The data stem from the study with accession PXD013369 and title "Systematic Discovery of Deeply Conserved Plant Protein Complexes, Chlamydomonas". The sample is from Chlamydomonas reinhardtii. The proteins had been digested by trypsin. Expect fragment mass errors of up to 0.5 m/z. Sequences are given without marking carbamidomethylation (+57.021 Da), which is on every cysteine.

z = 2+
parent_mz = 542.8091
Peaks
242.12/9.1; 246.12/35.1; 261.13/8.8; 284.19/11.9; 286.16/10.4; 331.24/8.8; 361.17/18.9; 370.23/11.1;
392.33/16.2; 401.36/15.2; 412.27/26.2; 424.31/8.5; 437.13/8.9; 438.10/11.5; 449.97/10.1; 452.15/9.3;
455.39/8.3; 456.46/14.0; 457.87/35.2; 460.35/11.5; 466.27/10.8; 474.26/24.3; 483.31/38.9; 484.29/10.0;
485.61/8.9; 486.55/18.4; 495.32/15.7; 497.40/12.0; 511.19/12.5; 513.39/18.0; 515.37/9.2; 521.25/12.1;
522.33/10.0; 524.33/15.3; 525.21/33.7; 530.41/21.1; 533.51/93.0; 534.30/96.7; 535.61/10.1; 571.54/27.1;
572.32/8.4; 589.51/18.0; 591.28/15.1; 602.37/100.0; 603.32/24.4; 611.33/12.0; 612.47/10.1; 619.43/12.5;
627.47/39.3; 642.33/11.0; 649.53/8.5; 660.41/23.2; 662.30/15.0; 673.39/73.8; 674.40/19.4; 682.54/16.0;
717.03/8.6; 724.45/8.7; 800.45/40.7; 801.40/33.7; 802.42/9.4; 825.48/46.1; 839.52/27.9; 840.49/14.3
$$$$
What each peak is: y2 at 246.12, b3 at 284.19, y3 at 361.17, y8++ at 401.36, b4 at 412.27, y9++ at 457.87, b5-NH3 at 466.27, y4 at 474.26, b5 at 483.31, b5 isotope at 484.29, parent-H2O++ at 534.30, y6 at 602.37, y6 isotope at 603.32, b7 at 611.33, y7 at 673.39, y7 isotope at 674.40, b8 at 724.45, y8 at 801.40, y8 isotope at 802.42, b9 at 839.52, b9 isotope at 840.49
Best candidate: LGLQAGALDAR, probability 99%
Modified residues: none
Elemental formula: C46H81N15O15
Calculated mass: 1083.6037 Da
Mass error: -0.0 ppm
Bond coverage: 7 of 10
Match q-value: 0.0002
Protein match: DEK-C domain-containing protein (CHLRE_12g539750v5, A0A2K3D6Z9)
Protein positions: 44-54
Organism: Chlamydomonas reinhardtii
Neutral mass: 1083.604 Da
Order not fixed by the main ion series: L1-G2, G6-A7, A10-R11